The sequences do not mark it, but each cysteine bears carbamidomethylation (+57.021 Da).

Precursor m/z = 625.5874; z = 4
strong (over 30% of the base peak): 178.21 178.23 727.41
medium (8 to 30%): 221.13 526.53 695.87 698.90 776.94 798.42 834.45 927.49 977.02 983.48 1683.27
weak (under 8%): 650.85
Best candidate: GITFQVWDVGGQEK(+114.04)LRPLWR
Conf.: probable, 90%
Modifications: a diglycine remnant of ubiquitin on K14; Molecular formula: C115H175N33O30; Calculated mass: 2498.3183 Da; Error: +0.9 ppm; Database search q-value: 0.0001; Species: Homo sapiens; Measured neutral mass: 2498.320 Da
Fragment assignments: {"698.90": "y10^2+", "727.41": "y11^2+", "776.94": "y12^2+", "834.45": "y13^2+", "927.49": "y14^2+", "977.02": "y15^2+"}

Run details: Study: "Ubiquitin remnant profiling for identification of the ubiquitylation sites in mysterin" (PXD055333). The specimen is from Homo sapiens. The proteins were cleaved with trypsin. The spectra come from Orbitrap Fusion Lumos, and fragmentation was by HCD.